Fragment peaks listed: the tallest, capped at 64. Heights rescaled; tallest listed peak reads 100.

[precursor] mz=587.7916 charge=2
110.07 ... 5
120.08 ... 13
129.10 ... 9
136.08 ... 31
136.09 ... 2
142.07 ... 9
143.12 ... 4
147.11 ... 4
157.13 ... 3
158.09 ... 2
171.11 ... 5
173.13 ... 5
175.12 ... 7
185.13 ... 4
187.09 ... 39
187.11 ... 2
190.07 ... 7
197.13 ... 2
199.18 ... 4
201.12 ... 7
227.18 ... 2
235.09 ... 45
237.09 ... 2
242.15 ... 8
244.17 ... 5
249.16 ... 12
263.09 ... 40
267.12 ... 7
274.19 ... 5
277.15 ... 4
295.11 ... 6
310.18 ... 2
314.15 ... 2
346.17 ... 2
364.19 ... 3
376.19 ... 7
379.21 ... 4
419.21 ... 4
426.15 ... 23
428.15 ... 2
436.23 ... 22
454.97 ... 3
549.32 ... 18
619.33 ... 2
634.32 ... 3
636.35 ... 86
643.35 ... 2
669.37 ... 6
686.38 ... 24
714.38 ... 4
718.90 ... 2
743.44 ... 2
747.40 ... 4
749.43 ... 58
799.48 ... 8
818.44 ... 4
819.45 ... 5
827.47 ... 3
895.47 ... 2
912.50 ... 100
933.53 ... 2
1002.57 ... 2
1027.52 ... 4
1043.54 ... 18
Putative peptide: MMYLSLGGFR
Reliability: 99%
Modified residues: none; Mass error: +1.0 ppm; From protein: Beta-1,4-galactosyltransferase 3 (B4GALT3, O60512)
Marked peaks: 912.50 (y8+) | 636.35 (y6+) | 749.43 (y7+) | 235.09 (a2+) | 263.09 (b2+) | 136.08 (imm(Y)) | 426.15 (b3+) | 436.23 (y4+) | 549.32 (y5+) | 1043.54 (y9+) | 120.08 (imm(F)) | 249.16 (internal YL-CO) | 175.12 (y1+) | 267.12 (internal MY-CO) | 201.12 (internal LS) | 295.11 (internal MY) | 173.13 (internal LS-CO) | 171.11 (internal LG) | 277.15 (internal YL) | 143.12 (internal LG-CO) | 379.21 (y3+) | 419.21 (y4-NH3+) | 364.19 (internal YLS) | 158.09 (y1-NH3+) | 895.47 (y8-NH3+) | 346.17 (internal YLS-H2O)

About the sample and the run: The sample was prepared from Homo sapiens. Ions fragmented via HCD.